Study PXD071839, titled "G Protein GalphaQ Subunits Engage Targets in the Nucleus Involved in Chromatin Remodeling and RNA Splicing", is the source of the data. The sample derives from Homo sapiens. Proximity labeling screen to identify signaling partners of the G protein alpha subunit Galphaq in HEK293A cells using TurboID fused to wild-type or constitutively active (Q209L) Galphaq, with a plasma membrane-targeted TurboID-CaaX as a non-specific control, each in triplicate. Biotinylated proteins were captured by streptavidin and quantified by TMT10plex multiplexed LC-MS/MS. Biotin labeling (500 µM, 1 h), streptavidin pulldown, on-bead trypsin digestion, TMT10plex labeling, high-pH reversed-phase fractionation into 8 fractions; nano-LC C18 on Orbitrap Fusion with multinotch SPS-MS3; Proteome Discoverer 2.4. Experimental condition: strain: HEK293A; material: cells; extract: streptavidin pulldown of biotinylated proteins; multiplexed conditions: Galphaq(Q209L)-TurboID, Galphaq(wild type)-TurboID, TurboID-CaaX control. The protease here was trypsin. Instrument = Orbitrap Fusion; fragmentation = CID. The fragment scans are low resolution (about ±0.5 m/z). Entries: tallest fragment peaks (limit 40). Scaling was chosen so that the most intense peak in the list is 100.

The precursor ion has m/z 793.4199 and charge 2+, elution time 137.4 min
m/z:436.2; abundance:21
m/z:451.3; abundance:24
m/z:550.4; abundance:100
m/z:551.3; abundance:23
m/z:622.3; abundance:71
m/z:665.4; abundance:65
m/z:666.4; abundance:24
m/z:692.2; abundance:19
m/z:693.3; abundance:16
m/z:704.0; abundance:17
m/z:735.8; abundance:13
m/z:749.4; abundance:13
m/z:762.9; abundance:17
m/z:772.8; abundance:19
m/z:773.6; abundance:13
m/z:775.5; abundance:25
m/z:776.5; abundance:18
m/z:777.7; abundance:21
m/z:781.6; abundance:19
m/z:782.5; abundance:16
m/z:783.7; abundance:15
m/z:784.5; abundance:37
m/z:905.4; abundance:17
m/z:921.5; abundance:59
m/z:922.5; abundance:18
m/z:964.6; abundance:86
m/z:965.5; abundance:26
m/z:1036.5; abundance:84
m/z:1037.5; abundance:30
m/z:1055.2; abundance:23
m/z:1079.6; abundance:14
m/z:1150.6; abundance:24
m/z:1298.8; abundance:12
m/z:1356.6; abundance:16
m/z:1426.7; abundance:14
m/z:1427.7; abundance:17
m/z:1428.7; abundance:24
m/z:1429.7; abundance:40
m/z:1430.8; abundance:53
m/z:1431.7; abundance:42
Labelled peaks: 550.4 (y4), 964.6 (y8), 1036.5 (b7), 622.3 (b3), 665.4 (y5), 921.5 (b6), 784.5 (parent-H2O++), 1037.5 (b7 13C), 965.5 (y8 13C), 1150.6 (y10), 666.4 (y5 13C), 551.3 (y4 13C), 436.2 (b1), 922.5 (b6 13C), 693.3 (b4), 1079.6 (y9), 1298.8 (b9)
Best hit: [TMTpro]-MADALDN[Deamidated]YVIR (confident, 99%)
Share of listed intensity explained: 59% | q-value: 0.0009 | Protein's organism: Homo sapiens | Order not shown by the fragments: L5-D6, Y8-V9, I10-R11